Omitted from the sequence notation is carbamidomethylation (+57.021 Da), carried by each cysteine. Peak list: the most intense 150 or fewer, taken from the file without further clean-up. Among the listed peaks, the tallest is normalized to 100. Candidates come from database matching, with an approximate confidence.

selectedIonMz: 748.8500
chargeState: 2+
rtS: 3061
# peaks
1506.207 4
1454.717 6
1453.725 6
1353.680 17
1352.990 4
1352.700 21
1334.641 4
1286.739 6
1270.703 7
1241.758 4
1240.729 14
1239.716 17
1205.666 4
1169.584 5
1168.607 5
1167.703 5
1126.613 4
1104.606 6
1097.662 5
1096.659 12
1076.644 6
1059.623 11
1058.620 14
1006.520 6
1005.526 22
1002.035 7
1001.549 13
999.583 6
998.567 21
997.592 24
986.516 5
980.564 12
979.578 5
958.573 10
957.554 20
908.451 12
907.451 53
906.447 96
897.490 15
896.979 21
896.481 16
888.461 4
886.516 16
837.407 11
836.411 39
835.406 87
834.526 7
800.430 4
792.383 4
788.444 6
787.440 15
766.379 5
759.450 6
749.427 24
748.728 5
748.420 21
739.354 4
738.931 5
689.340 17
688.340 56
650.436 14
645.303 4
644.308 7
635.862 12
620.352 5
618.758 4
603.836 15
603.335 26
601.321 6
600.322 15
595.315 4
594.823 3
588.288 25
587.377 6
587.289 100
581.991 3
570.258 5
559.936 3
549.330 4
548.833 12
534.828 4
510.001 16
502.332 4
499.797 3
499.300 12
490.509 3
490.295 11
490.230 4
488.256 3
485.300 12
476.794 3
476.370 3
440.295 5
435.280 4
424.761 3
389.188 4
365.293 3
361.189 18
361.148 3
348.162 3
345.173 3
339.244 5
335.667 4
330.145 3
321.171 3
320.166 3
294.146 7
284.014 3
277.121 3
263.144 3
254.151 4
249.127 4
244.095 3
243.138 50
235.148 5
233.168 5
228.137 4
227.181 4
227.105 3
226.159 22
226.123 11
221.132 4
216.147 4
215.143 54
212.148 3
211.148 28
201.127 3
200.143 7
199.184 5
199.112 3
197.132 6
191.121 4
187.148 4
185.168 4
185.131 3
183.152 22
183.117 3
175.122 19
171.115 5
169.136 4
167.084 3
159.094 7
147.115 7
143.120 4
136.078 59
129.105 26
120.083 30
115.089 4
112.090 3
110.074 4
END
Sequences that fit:
1. (carb)-TPSYVAFTPEGER (prob. 90%)
Elemental formula: C66H97N17O23
Monoisotopic mass: 1495.6943 Da
Precursor error: -5.9 ppm
Explained intensity: 36%
Cleavages seen: 7 of 12
Source protein: Endoplasmic reticulum chaperone BiP (HSPA5, P11021)
Residues: 62-74
Protein's organism: Homo sapiens
Residues whose order the peaks leave open: T1-V5, G11-E12
Ions assigned: 587.289: y5+, 906.447: y8+, 835.406: y7+, 136.078: immonium Y, 688.340: y6+, 907.451: y8+ isotope, 836.411: y7+ isotope, 120.083: immonium F, 588.288: y5+ isotope, 175.122: y1+, 361.189: y3+, 689.340: y6+ isotope, 908.451: y8+ 2nd isotope, 644.308: b6-H2O+, 570.258: y5-NH3+, 490.230: y4+, 335.667: y6-H2O++, 348.162: int(PSY), 320.166: int(AFT), 112.090: immonium R-NH3

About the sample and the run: The analysed material came from Homo sapiens. The fragmentation method was HCD.